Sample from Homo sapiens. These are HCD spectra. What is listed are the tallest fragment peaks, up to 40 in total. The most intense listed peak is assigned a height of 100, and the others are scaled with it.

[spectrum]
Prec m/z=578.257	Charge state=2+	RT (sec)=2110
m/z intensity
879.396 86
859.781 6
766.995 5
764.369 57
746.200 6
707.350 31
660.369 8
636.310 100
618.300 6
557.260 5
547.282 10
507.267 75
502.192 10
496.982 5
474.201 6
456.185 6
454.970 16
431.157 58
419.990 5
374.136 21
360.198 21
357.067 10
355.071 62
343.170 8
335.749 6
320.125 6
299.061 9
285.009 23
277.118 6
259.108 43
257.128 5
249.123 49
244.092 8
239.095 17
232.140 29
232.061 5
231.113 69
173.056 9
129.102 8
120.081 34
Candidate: EFDGAEFQGR, very strong
Chemical formula: C50H70N14O18
Explained intensity: 69%
Bond coverage: 7 of 9
From protein: Papilin (PAPLN, O95428)
Protein positions: 93-102
Measured neutral mass: 1154.499 Da
Peak annotations: immonium F (120.08), internal-DG (173.06), y2 (232.14), internal-DGA (244.09), a2 (249.12), b2-H2O (259.11), b2 (277.12), internal-FDG (320.13), y3-NH3 (343.17), y3 (360.20), b3-H2O (374.14), b4-H2O (431.16), b5-H2O (502.19), y4 (507.27), y5-H2O (618.30), y5 (636.31), y6 (707.35), y7 (764.37), y8 (879.40)